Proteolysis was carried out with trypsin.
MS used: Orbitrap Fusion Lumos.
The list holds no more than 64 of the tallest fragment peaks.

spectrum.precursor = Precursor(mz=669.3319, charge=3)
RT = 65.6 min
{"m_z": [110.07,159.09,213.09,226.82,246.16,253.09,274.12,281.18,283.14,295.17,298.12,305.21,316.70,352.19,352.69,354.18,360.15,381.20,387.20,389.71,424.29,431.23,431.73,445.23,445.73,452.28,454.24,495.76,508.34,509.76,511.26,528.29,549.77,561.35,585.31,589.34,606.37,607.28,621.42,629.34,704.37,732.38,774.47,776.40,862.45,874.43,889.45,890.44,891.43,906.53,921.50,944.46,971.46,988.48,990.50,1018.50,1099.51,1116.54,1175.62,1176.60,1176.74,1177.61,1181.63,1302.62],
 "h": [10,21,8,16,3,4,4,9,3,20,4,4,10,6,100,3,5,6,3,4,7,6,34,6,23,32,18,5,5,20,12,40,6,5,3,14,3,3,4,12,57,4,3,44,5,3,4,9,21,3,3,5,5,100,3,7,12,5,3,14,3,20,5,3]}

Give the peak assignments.
988.48 y9+, 352.69 b3++, 704.37 b3+, 776.40 y7+, 528.29 y5+, 452.28 b1+, 445.73 b4++, 891.43 y8+, 159.09 W immonium, 509.76 b5++, 295.17 b2++, 589.34 b2+, 1099.51 y10-NH3+, 511.26 y5-NH3+, 629.34 y6+, 110.07 H immonium, 890.44 b4+, 213.09 int(PD), 1018.50 b5+, 424.29 a1+, 431.23 y4+, 549.77 b6-NH3++, 360.15 int(PDF), 561.35 a2+, 1116.54 y10+, 862.45 a4+, 971.46 y9-NH3+, 253.09 int(HD), 305.21 whole tag, 354.18 int(PANA), 1302.62 y11+, 246.16 y2+, 283.14 int(PAN), 607.28 b7-NH3++, 990.50 a5+

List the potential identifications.
(tmtpro)-FHDWQPDFTPANAR (prob. 0.99)

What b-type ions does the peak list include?
b1, b2, b3, b4 and b5.